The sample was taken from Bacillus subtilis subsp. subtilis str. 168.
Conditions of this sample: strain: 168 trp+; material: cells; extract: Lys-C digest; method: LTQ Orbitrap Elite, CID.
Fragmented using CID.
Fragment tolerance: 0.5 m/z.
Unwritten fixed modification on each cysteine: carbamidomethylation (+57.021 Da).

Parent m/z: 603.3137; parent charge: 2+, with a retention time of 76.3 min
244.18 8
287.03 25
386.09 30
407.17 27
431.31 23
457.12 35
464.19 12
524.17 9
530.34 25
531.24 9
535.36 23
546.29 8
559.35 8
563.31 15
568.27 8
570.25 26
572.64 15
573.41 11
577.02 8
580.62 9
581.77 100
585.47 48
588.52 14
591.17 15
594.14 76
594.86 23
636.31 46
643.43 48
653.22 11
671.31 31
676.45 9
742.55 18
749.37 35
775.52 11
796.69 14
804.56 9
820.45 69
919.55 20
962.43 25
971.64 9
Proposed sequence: (carb)-DGAVALTQYPK - 0.85
Modifications: carbamylation on the N-terminus | Bond coverage: 8 of 10 | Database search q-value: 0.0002 | Source protein: Putative dipeptidase YkvY (ykvY, O31689) | Measured neutral mass: 1204.613 Da | Stretches of unproven order: G2-A3, P10-K11
Fragment ions: 244.18 y2+, 287.03 b3+, 386.09 b4+, 407.17 y3+, 457.12 b5+, 524.17 y10++, 535.36 y4+, 570.25 b6+, 594.14 p-H2O++, 636.31 y5+, 653.22 b7-H2O+, 671.31 b7+, 749.37 y6+, 820.45 y7+, 919.55 y8+, 962.43 b9+